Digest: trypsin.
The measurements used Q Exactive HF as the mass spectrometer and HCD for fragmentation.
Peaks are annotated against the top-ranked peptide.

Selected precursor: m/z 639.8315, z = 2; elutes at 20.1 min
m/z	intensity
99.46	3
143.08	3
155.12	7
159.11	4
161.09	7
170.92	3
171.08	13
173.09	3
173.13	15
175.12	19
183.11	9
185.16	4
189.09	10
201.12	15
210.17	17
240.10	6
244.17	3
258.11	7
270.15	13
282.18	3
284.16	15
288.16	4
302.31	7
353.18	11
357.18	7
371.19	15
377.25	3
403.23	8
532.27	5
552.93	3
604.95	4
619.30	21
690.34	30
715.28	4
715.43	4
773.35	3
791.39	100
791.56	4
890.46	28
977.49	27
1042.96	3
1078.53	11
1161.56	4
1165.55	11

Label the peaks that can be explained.
161.09: internal ST-CO
171.08: internal ST-H2O
173.09: internal TA
173.13: a2
175.12: y1
183.11: b2-H2O
189.09: internal ST
201.12: b2
270.15: internal TSV-H2O
284.16: b3-H2O
288.16: internal TSV
371.19: b4-H2O
403.23: y3
532.27: y4
619.30: y5
690.34: y6
791.39: y7
890.46: y8
977.49: y9
1078.53: y10
1165.55: y11

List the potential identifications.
{"LSTSVTASEVER": "almost certain, 99%"}